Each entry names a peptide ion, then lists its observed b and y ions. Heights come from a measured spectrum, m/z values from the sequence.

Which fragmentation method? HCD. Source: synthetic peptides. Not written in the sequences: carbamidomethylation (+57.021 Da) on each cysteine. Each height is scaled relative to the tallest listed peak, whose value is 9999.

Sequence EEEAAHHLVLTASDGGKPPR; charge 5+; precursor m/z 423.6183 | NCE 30
175.119 ... 1908 y1 | 249.163 ... 637 y4++ | 272.172 ... 1058 y2 | 306.185 ... 4543 y6++ | 363.698 ... 3762 y7++ |
369.224 ... 9999 y3 | 402.667 ... 518 b7++ | 407.214 ... 5517 y8++ | 442.733 ... 4834 y9++ | 459.209 ... 1631 b8++ |
493.257 ... 4096 y10++ | 497.319 ... 640 y4 | 508.743 ... 1589 b9++ | 549.799 ... 804 y11++ | 554.341 ... 707 y5 |
565.285 ... 574 b10++ | 611.362 ... 2223 y6 | 726.389 ... 1349 y7 | 804.327 ... 1286 b7 | 813.421 ... 1072 y8 |
884.458 ... 598 y9

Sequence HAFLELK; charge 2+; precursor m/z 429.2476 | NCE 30
147.113 ... 7714 y1 | 209.103 ... 9999 b2 | 260.197 ... 8095 y2 | 356.172 ... 4328 b3 | 389.239 ... 1021 y3 |
469.256 ... 4389 b4 | 502.324 ... 1056 y4 | 598.298 ... 8925 b5 | 649.392 ... 3928 y5 | 711.382 ... 1462 b6 |
720.429 ... 5732 y6

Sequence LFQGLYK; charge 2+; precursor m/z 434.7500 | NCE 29
147.113 ... 7851 y1 | 261.160 ... 2119 b2 | 310.176 ... 5356 y2 | 378.208 ... 693 y6++ | 480.282 ... 5873 y4 |
608.340 ... 8671 y5 | 755.409 ... 9999 y6

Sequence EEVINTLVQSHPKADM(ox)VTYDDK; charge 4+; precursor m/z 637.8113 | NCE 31
147.113 ... 3806 y1 | 189.087 ... 1110 y3++ | 259.092 ... 6982 b2 | 262.140 ... 6391 y2 | 358.161 ... 2064 b3 |
377.167 ... 902 y3 | 540.230 ... 1559 y4 | 583.942 ... 1990 y15+++ | 621.637 ... 2254 y16+++ | 641.278 ... 2531 y5 |
649.800 ... 4741 y11++ | 655.319 ... 4492 y17+++ | 674.349 ... 1168 b12++ | 686.336 ... 1450 b6 | 693.333 ... 3618 y18+++ |
718.330 ... 2934 y12++ | 731.028 ... 1721 y19+++ | 740.346 ... 2583 y6 | 761.846 ... 2903 y13++ | 799.420 ... 1308 b7 |
825.875 ... 4741 y14++ | 875.409 ... 9999 y15++ | 931.951 ... 4973 y16++ | 982.475 ... 3169 y17++ | 1039.497 ... 3918 y18++ |
1298.593 ... 1925 y11

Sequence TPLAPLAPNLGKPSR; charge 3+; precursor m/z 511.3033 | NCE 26
175.119 ... 43 y1 | 180.106 ... 7 y3++ | 199.108 ... 682 b2 | 244.153 ... 7 y4++ | 272.664 ... 50 y5++ |
312.192 ... 1211 b3 | 329.206 ... 72 y6++ | 359.204 ... 574 y3 | 383.229 ... 1898 b4 | 386.227 ... 47 y7++ |
434.754 ... 1186 y8++ | 470.272 ... 924 y9++ | 480.282 ... 37 b5 | 487.299 ... 97 y4 | 526.814 ... 280 y10++ |
544.320 ... 621 y5 | 575.341 ... 9999 y11++ | 593.366 ... 101 b6 | 610.859 ... 3169 y12++ | 657.404 ... 133 y6 |
664.403 ... 325 b7 | 667.401 ... 1192 y13++ | 715.928 ... 127 y14++ | 771.447 ... 100 y7 | 868.500 ... 1153 y8 |
875.499 ... 152 b9 | 939.537 ... 293 y9 | 988.583 ... 22 b10 | 1045.604 ... 27 b11 | 1052.621 ... 85 y10 |
1149.674 ... 57 y11

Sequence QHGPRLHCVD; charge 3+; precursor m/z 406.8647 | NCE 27
134.045 ... 9999 y1 | 233.113 ... 5839 y2 | 266.125 ... 1335 b2 | 393.144 ... 1952 y3 | 413.725 ... 8627 b7++ |
477.235 ... 4443 y8++ | 493.741 ... 3693 b8++ | 530.203 ... 364 y4 | 543.275 ... 301 b9++ | 545.764 ... 2771 y9++ |
689.384 ... 458 b6 | 826.443 ... 1102 b7

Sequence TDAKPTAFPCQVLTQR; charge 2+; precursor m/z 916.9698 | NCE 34
175.119 ... 1067 y1 | 217.082 ... 1542 b2 | 288.119 ... 618 b3 | 303.178 ... 296 y2 | 404.225 ... 399 y3 |
501.263 ... 502 y8++ | 513.267 ... 309 b5 | 685.352 ... 397 b7 | 709.366 ... 507 y12++ | 904.467 ... 333 y7 |
1001.520 ... 4423 y8 | 1148.588 ... 1677 y9 | 1219.625 ... 860 y10 | 1320.673 ... 803 y11 | 1417.726 ... 9999 y12